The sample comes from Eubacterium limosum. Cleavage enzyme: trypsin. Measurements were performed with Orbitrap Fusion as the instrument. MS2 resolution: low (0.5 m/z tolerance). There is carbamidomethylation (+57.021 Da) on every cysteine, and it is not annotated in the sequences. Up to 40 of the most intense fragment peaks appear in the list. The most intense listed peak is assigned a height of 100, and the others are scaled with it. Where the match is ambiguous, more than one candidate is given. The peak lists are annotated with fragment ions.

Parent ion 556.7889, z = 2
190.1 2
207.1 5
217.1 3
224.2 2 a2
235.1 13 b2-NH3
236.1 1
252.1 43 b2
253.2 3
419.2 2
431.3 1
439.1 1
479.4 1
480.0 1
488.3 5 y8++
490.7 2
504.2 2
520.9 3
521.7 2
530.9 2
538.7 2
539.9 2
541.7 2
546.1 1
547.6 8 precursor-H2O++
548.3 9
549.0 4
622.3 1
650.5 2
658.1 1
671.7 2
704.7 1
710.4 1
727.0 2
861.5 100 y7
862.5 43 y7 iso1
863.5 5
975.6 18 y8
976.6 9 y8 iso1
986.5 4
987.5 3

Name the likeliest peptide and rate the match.
HNPMITLMR - almost certain

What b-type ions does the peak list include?
b2.

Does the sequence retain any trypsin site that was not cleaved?
The peptide contains none.

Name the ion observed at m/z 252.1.
The ion observed at m/z 252.1 is b2. It represents the first 2 residues (HN), charge 1+.

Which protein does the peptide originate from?
Uncharacterized protein (ELLFYP34_01772, A0A6N2Z3W4), residues 303 to 311; the same sequence is also encoded elsewhere (other genes: 2).